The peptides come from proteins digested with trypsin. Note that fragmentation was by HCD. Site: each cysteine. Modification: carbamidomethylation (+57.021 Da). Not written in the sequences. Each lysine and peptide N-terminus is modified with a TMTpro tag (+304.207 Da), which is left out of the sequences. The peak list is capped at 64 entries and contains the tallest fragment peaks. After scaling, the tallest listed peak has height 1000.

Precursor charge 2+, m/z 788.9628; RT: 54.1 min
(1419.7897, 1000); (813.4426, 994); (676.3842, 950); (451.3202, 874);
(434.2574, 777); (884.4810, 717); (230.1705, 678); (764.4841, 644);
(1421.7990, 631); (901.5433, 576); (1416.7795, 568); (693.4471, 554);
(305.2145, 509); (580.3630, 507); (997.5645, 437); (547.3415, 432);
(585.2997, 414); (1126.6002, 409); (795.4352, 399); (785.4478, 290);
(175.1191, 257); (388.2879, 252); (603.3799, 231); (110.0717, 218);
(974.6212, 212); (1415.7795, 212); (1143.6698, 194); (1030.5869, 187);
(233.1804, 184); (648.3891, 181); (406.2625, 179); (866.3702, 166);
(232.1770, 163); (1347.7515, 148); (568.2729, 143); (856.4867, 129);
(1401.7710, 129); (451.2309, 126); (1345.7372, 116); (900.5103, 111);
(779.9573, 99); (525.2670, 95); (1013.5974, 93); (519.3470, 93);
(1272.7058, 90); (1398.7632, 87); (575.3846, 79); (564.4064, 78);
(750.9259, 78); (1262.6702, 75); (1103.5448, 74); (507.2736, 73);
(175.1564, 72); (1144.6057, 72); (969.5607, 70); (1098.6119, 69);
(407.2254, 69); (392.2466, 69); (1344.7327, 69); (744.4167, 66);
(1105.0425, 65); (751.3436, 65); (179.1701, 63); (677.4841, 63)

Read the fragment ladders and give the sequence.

For the precursor at m/z 788.9628 in charge state 2+, the neutral mass is 1575.911 Da.

y series, read from the C-terminus, beginning at water plus a proton (19.018):
y1 451.3202: +432.3024 = K(+304.21)
y2 580.3630: +129.0428 = E
y3 693.4471: +113.0841 = L/I
y4 764.4841: +71.0370 = A
y5 901.5433: +137.0592 = H
y6 1030.5869: +129.0436 = E
y7 1143.6698: +113.0829 = L/I
Taking the last y ion from MH+ leaves 433.25 = E with the terminal +304.21

For the b series, read from the N-terminus and start from a proton (1.007):
b1 434.2574: +433.2501 = E with the terminal +304.21
b2 547.3415: +113.0841 = L/I
b3 676.3842: +129.0427 = E
b4 813.4426: +137.0584 = H
b5 884.4810: +71.0384 = A
b6 997.5645: +113.0835 = L/I
b7 1126.6002: +129.0357 = E
The whole peptide (MH+ - H2O) lies 432.31 above the last b ion, matching K(+304.21)

Match = ELEHALEK, mass (calc.) = 1575.912 Da. Telling L from I takes more than these masses.

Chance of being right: 0.99
Peak labels:
110.0717,immonium H
305.2145,tag ion
406.2625,a1
407.2254,b4^2
434.2574,b1
451.2309,int. LEHA
451.3202,y1
519.3470,a2
547.3415,b2
580.3630,y2
648.3891,a3
676.3842,b3
693.4471,y3
764.4841,y4
779.9573,p-H2O^2
785.4478,a4
795.4352,b4-H2O
813.4426,b4
856.4867,a5
884.4810,b5
901.5433,y5
997.5645,b6
1030.5869,y6
1098.6119,a7
1126.6002,b7
1143.6698,y7